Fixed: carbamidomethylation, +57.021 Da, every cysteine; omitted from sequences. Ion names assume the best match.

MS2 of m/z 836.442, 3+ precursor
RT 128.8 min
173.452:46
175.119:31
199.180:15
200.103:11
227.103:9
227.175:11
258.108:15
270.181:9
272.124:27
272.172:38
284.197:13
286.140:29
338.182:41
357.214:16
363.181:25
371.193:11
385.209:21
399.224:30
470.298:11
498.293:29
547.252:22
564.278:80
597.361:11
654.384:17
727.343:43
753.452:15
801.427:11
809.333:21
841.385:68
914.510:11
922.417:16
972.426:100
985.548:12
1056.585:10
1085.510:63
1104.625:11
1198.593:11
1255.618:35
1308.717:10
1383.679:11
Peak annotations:
175.119  y1 +R
338.182  y2 +Y
564.278  y4 +PE
727.343  y5 +Y
841.385  y6 +N
272.124  b3 +VDG
385.209  b4 +L
498.293  b5 +L
597.361  b6 +V
654.384  b7 +G
753.452  b8 +V
547.252  y4-NH3
357.214  a4
470.298  a5
270.181  internal-LVG
284.197  internal-GLL
286.140  internal-DGL
399.224  internal-DGLL
Leading candidate: VDGLLVGVVANAQGLLM[Oxidation]NYPEYR
ID confidence: 0.90
Runners-up: none in contention
Modifications: oxidation on M17; Chemical formula: C112H179N29O34S; Calculated monoisotopic mass: 2506.2890 Da; Backbone bonds with an ion: 11 of 22; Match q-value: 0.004; Observed mass: 2506.304 Da
Likely interfering peptide: KGTPFAAQIAAEQAAQIAMENGMR, charge 3, m/z 835.42; its peaks: y3 363.181, b8 801.427, b9 914.510, b10 985.548, b11 1056.585

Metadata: The sample was sourced from Fusobacterium nucleatum subsp. nucleatum ATCC 23726. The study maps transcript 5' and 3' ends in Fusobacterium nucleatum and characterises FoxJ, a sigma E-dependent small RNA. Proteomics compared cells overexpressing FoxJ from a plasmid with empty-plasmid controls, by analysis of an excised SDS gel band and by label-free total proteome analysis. Experimental condition: strain: ATCC 23726; material: cells; genome: NZ_CP028109.1. Digest: trypsin. MS/MS on Orbitrap Fusion, fragmentation by HCD.